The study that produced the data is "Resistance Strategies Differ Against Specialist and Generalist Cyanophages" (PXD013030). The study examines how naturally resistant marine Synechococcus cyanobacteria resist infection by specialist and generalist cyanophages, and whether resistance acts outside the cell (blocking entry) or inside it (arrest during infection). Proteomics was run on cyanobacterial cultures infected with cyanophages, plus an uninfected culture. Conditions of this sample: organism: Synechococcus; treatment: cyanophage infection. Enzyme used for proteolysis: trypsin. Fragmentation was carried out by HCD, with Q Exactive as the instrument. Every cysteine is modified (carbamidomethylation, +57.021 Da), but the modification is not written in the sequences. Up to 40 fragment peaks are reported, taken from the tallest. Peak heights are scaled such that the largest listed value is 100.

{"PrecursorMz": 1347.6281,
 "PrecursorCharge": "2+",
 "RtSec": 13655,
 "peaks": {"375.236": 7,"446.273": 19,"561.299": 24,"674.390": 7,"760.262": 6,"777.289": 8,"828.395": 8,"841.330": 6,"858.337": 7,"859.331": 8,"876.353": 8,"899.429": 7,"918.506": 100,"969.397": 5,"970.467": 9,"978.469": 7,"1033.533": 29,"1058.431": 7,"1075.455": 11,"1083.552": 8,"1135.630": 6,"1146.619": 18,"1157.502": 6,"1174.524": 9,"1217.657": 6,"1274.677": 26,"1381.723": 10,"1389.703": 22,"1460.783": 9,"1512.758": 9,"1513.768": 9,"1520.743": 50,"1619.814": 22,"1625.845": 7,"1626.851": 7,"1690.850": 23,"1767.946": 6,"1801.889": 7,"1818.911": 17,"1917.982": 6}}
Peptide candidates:
  TSEETNDVQAVMDGALDPFIDASLR	confident
Chemical formula: C113H180N30O44S | Intensity explained: 79% | Bonds covered: 15 of 24 | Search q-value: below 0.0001 | Precursor neutral mass: 2693.242 Da | Residues the ladder does not order: T1-D7, P18-F19, S23-R25
Fragment annotation: 375.236: y(3), 446.273: y(4), 561.299: y(5), 674.390: y(6), 918.506: y(8), 1033.533: y(9), 1146.619: y(10), 1217.657: y(11), 1274.677: y(12), 1389.703: y(13), 1520.743: y(14), 1619.814: y(15), 1690.850: y(16), 1818.911: y(17), 1917.982: y(18), 777.289: b(7), 876.353: b(8), 1075.455: b(10), 1174.524: b(11), 1801.889: y(17)-NH3, 760.262: b(7)-NH3, 859.331: b(8)-NH3, 1058.431: b(10)-NH3, 1157.502: b(11)-NH3